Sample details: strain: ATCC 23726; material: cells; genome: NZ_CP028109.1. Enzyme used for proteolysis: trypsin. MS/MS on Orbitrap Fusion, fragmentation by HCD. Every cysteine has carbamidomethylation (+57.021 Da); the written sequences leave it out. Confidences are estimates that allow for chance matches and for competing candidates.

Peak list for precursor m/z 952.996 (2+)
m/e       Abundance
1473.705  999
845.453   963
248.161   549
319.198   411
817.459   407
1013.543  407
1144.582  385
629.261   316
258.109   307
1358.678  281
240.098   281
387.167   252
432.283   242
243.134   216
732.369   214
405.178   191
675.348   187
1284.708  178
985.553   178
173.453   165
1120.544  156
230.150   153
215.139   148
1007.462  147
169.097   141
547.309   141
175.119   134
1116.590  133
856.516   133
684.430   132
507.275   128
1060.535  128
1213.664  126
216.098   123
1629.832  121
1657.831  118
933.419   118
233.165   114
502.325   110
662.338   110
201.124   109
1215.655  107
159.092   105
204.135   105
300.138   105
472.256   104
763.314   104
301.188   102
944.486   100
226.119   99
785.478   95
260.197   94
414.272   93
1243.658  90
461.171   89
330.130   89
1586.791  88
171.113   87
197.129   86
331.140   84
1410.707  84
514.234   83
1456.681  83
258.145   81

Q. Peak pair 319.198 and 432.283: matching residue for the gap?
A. The difference is 113.085, which corresponds to leucine or isoleucine (L/I), residue mass 113.084.

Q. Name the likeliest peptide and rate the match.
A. REIFEGLPAMVDDIATK
Confidence in the match: secure

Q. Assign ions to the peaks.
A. {"1473.705": "b13", "845.453": "b7", "248.161": "y2", "319.198": "y3", "817.459": "a7", "1013.543": "b9", "1144.582": "b10", "629.261": "internal-PAMVDD", "1358.678": "b12", "432.283": "y4", "243.134": "internal-EI", "732.369": "b6", "675.348": "b5", "985.553": "a9", "230.150": "y2-H2O", "215.139": "internal-EI-CO", "169.097": "internal-PA", "547.309": "y5", "1116.590": "a10", "507.275": "b9 2+", "1060.535": "y10", "1629.832": "a15", "1657.831": "b15", "662.338": "y6", "1215.655": "a11", "300.138": "internal-PAM", "301.188": "y3-H2O", "944.486": "p-NH3 2+", "414.272": "y4-H2O", "1243.658": "b11", "461.171": "internal-MVDD", "330.130": "internal-VDD", "1586.791": "b14", "171.113": "internal-GL", "514.234": "internal-PAMVD", "1456.681": "b13-NH3"}